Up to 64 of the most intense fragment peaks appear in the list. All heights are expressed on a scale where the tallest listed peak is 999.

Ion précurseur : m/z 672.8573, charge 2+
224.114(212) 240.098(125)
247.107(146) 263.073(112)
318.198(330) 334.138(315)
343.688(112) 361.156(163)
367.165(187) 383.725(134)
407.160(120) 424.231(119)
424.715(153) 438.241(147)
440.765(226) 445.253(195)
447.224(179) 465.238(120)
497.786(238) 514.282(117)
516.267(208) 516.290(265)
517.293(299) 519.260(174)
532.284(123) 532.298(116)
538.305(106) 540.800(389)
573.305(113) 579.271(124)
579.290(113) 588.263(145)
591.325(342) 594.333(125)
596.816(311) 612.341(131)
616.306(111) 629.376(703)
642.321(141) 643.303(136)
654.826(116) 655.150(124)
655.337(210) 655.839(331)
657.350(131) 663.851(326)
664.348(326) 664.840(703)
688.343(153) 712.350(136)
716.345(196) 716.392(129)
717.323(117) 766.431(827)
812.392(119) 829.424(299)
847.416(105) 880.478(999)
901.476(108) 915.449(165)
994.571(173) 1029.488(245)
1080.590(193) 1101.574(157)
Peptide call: YTSLNHLAQAAR
Chance of being right: 65%
Lower-ranked matches: YTSINHLAQAAR, probability 30%
Ions assigned for the leading candidate: 445.253 = y4, 516.290 = y5, 629.376 = y6, 766.431 = y7, 383.725 = y7 2+, 880.478 = y8, 1080.590 = y10, 540.800 = y10 2+, 591.325 = y11 2+, 465.238 = b4, 579.271 = b5, 716.345 = b6, 829.424 = b7, 612.341 = y6-NH3, 532.284 = y10-NH3 2+, 247.107 = b2-H2O, 334.138 = b3-H2O, 447.224 = b4-H2O, 812.392 = b7-NH3, 688.343 = a6, 663.851 = precursor-H2O 2+, 664.348 = precursor-NH3 2+

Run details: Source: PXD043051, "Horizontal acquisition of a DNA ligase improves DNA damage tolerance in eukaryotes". The sample under study is from Adineta vaga. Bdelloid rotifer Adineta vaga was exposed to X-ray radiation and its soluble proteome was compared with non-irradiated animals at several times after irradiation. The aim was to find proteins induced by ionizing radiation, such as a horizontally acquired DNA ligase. Conditions of this sample: material: whole animal soluble protein extract. The proteins were cleaved with trypsin. Instrument of acquisition: timsTOF Pro.